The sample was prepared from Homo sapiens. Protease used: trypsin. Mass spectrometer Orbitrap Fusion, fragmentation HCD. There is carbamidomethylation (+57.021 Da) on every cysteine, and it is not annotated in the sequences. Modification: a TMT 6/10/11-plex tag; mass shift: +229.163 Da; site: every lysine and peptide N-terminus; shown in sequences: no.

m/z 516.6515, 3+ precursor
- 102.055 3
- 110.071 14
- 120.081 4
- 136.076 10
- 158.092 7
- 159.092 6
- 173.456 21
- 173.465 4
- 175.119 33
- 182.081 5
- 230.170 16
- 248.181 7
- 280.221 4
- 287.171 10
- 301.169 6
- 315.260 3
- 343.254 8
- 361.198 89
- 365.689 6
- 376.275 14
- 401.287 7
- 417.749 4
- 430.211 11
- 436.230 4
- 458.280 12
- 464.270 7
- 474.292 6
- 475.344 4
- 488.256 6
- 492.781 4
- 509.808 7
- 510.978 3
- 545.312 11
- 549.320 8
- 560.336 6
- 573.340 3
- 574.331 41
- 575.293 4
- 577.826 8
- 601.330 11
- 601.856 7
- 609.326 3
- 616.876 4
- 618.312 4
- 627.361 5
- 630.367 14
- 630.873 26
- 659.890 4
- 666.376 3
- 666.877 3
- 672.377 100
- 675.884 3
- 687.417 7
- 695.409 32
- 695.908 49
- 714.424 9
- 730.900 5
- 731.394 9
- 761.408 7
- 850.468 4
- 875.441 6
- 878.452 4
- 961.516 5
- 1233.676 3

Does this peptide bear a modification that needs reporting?
No, there is none to report.

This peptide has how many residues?
9 residues.

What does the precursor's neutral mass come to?
1546.933 Da, which is the difference m/z − 1.00728 multiplied by 3.

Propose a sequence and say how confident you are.
KSCLAELLR - 99%

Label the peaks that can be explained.
y1: 175.12
y3: 401.29
y8: 961.52
b3++: 417.75
b4++: 474.29
b5++: 509.81
b6++: 574.33
b7++: 630.87
b8++: 687.42
y1-NH3: 158.09
p-NH3+++: 510.98
imm(E): 102.06
tag ion: 230.17